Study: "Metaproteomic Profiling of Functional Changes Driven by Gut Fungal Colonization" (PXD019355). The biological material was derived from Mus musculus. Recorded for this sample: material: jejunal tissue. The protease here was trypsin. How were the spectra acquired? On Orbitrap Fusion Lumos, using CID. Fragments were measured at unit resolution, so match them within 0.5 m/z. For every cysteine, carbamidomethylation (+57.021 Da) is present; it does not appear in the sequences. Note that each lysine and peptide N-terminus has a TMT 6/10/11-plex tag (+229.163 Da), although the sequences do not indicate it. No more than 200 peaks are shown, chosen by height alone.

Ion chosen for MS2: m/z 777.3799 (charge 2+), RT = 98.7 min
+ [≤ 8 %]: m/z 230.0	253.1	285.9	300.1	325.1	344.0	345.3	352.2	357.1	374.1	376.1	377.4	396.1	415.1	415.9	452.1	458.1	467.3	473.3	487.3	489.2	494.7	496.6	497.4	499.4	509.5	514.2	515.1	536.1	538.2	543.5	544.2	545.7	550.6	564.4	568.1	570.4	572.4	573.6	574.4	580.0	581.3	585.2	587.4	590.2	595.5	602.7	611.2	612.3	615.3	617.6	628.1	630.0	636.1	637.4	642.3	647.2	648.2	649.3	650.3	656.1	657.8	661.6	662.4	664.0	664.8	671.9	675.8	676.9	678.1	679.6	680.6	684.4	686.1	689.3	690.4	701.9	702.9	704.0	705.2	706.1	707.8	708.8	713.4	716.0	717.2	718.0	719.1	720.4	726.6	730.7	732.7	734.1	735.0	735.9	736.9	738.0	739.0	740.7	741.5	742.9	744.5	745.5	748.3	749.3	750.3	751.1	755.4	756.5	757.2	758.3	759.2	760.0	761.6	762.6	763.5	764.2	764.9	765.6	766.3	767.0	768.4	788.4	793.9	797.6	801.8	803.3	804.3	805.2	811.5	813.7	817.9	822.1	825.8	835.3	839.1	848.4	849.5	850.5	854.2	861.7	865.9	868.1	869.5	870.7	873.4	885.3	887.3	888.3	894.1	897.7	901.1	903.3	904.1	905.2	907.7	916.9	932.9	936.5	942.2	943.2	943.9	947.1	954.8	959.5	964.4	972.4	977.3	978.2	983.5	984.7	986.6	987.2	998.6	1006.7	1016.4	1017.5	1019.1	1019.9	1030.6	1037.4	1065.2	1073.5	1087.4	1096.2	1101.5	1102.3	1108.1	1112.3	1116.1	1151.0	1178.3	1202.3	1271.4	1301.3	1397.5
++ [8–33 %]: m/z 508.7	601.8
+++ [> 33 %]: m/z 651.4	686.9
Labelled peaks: 651.4 is y6; 788.4 is b5; 903.3 is b6; 1016.4 is b7; 508.7 is b7++; 1087.4 is b8; 1202.3 is b9; 601.8 is b9++; 768.4 is precursor-H2O++; 1017.5 is b7 isotope
Possible peptides:
- TQDDVDIADVAY [99%]
Elemental formula: C64[13C]4H105N14[15N]O26; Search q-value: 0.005; Neutral mass: 1552.745 Da